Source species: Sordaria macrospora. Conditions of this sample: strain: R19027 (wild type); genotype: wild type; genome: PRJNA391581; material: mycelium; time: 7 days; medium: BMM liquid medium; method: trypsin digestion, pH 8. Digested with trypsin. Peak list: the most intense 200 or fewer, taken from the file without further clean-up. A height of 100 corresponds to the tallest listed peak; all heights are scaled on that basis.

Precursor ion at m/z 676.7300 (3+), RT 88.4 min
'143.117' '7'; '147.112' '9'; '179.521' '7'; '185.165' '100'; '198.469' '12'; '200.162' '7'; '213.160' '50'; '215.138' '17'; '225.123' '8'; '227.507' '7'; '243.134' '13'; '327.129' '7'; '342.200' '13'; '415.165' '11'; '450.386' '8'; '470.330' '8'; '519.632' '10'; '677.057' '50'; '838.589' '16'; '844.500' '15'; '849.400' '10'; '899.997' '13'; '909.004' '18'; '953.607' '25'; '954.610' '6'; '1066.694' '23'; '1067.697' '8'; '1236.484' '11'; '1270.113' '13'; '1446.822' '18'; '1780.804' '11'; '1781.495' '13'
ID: VIELQDTYLDLVRPLIK [fairly confident]
Monoisotopic mass: 2027.1667 Da
Explained intensity: 57%
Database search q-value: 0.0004
Neutral mass: 2027.168 Da
Identified fragments: 147.112: y1+, 185.165: a2+, 213.160: b2+, 215.138: int. IE-CO, 225.123: int. IE-H2O, 243.134: int. IE, 342.200: b3+, 470.330: y4+, 838.589: y7+, 899.997: y15-NH3++, 953.607: y8+, 954.610: y8+ M+1, 1066.694: y9+, 1067.697: y9+ M+1